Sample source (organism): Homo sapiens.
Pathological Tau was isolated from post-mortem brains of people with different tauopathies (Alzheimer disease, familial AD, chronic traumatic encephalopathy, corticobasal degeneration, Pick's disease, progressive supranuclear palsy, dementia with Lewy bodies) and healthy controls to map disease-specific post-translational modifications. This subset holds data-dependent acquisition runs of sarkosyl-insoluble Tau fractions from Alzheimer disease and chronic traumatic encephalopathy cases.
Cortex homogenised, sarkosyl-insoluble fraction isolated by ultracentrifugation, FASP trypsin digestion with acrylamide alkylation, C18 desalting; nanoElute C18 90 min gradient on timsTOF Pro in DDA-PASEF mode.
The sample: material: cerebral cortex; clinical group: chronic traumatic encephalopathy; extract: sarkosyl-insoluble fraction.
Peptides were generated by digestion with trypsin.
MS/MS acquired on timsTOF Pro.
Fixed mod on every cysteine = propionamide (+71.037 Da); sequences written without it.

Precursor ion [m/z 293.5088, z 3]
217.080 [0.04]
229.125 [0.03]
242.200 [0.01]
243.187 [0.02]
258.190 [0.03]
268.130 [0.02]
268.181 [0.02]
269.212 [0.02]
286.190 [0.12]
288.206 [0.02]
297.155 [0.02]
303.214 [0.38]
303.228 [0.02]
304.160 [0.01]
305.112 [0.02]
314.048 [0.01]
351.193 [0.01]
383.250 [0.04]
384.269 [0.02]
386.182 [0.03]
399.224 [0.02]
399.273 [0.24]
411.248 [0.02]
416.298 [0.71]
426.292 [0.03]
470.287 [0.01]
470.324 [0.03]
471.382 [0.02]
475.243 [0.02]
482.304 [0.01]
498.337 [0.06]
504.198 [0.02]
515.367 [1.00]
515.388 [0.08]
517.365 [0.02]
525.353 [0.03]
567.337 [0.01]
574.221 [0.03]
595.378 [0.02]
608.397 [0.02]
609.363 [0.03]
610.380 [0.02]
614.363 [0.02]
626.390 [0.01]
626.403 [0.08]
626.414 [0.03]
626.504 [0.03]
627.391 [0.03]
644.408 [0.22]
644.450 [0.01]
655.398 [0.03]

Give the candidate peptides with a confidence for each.
- FSEVLKR [0.95]

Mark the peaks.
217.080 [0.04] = n/a
229.125 [0.03] = n/a
242.200 [0.01] = n/a
243.187 [0.02] = n/a
258.190 [0.03] = y4^2
268.130 [0.02] = n/a
268.181 [0.02] = n/a
269.212 [0.02] = n/a
286.190 [0.12] = y2-NH3
288.206 [0.02] = n/a
297.155 [0.02] = n/a
303.214 [0.38] = y2
303.228 [0.02] = n/a
304.160 [0.01] = n/a
305.112 [0.02] = n/a
314.048 [0.01] = n/a
351.193 [0.01] = n/a
383.250 [0.04] = n/a
384.269 [0.02] = n/a
386.182 [0.03] = n/a
399.224 [0.02] = n/a
399.273 [0.24] = y3-NH3
411.248 [0.02] = n/a
416.298 [0.71] = y3
426.292 [0.03] = n/a
470.287 [0.01] = n/a
470.324 [0.03] = n/a
471.382 [0.02] = n/a
475.243 [0.02] = n/a
482.304 [0.01] = n/a
498.337 [0.06] = y4-NH3
504.198 [0.02] = n/a
515.367 [1.00] = y4
515.388 [0.08] = n/a
517.365 [0.02] = n/a
525.353 [0.03] = n/a
567.337 [0.01] = n/a
574.221 [0.03] = n/a
595.378 [0.02] = n/a
608.397 [0.02] = n/a
609.363 [0.03] = n/a
610.380 [0.02] = n/a
614.363 [0.02] = n/a
626.390 [0.01] = n/a
626.403 [0.08] = y5-H2O
626.414 [0.03] = n/a
626.504 [0.03] = n/a
627.391 [0.03] = n/a
644.408 [0.22] = y5
644.450 [0.01] = n/a
655.398 [0.03] = n/a

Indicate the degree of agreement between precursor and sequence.
That is an error of +2.7 ppm, since the calculated m/z is 293.5080.

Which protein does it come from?
Creatine kinase B-type (CKB, P12277), residues 308 to 314.